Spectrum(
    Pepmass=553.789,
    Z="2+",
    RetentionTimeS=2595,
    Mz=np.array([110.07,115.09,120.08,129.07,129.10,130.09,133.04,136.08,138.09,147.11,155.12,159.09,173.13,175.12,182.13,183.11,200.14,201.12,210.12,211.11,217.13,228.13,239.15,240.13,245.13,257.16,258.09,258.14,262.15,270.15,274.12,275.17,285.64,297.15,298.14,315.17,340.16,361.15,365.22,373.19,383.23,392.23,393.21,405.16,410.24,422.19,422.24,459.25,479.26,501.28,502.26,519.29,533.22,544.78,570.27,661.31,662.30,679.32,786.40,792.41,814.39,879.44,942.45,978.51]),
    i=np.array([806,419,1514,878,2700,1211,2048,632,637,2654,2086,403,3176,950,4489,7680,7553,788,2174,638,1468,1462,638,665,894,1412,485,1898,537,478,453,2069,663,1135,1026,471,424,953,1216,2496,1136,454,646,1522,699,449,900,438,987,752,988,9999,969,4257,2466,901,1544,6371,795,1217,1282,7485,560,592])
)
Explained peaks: y1 +K (147.11), y2 +Q (275.17), y3 +F (422.24), y4 +P (519.29), y5 +C[+57.0215] (679.32), y5(2+) (340.16), y6 +I (792.41), y7 +S (879.44), y8 +V (978.51), b2 +QV (228.13), b3 +S (315.17), y1-H2O (129.10), y1-NH3 (130.09), y2-H2O (257.16), y2-NH3 (258.14), y4-H2O (501.28), y4-NH3 (502.26), y5-NH3 (662.30), b2-H2O (210.12), b2-NH3 (211.11), b3-H2O (297.15), b3-NH3 (298.14), b4-H2O (410.24), b5-H2O (570.27), b7-H2O (814.39), b8-H2O (942.45), a2 (200.14), precursor-H2O(2+) (544.78), internal SI-CO (173.13), internal SI-H2O (183.11), internal SI (201.12), internal PF-CO (217.13), internal PF (245.13), internal C[+57.0215]P (258.09), internal IC[+57.0215] (274.12), internal SIC[+57.0215] (361.15), internal PFQ (373.19), internal C[+57.0215]PF (405.16), internal C[+57.0215]PFQ (533.22), imm F (120.08), imm C(cam) (133.04)
Suggested sequence: QVSIC[+57.0215]PFQK, 99%
Formula: C49H79N13O14S
Backbone bonds with an ion: 8 of 8
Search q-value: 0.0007
Precursor neutral mass: 1105.563 Da

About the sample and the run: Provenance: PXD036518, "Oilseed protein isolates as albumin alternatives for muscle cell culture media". Recorded for this sample: organism: Brassica napus; material: rapeseed protein isolate; extract: alkaline extraction, acid precipitation, soluble at pH 7.2, ultrafiltration 3 kDa. For digestion, trypsin was used. Note that the data were acquired on Orbitrap Exploris 480 with HCD fragmentation.